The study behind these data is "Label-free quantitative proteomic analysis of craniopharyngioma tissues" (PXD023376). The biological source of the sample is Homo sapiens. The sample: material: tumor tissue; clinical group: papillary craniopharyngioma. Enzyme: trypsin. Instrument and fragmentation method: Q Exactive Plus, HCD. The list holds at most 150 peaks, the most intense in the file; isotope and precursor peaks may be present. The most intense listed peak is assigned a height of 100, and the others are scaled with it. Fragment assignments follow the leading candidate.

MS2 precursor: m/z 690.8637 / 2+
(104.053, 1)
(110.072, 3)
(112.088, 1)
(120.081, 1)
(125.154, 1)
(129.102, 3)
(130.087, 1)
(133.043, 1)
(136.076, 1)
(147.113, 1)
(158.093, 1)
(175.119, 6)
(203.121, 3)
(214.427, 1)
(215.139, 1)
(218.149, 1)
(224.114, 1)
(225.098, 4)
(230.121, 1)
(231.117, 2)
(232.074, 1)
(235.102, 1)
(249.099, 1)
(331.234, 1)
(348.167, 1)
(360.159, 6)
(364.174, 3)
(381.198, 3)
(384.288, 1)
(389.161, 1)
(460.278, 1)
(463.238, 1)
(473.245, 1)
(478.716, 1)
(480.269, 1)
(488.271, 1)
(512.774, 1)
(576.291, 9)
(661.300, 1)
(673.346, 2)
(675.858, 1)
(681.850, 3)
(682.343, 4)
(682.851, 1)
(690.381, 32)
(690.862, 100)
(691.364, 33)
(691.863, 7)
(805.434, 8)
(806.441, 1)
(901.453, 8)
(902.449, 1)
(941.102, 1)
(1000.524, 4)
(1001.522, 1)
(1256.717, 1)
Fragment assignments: 175.119 [y1]; 576.291 [y5]; 901.453 [y8]; 1000.524 [y9]; 225.098 [b2]; 381.198 [b3]; 480.269 [b4]; 805.434 [b7]; 488.271 [b9 2+]; 158.093 [y1-NH3]; 389.161 [y3-NH3]; 364.174 [b3-NH3]; 463.238 [b4-NH3]; 681.850 [precursor-H2O 2+]; 682.343 [precursor-NH3 2+]; 690.862 [precursor 2+]; 232.074 [internal-AC[Carbamidomethyl]]; 110.072 [imm(H)]; 112.088 [imm(R-NH3)]; 133.043 [imm(C(cam))]; 682.851 [precursor-NH3 2+ M+1]; 691.364 [precursor 2+ M+1]; 691.863 [precursor 2+ M+2]; 806.441 [b7 M+1]; 902.449 [y8 M+1]; 1001.522 [y9 M+1]
Top candidate: SHRVPLDVAC[Carbamidomethyl]AR
P(correct): 99%
Not ruled out: none
Mods: carbamidomethylation on C10
Elemental formula: C57H97N21O17S
Intensity explained: 75%
Species: Homo sapiens
Order not fixed by the main ion series: S1-H2, P5-D7, V8-A9, C10-A11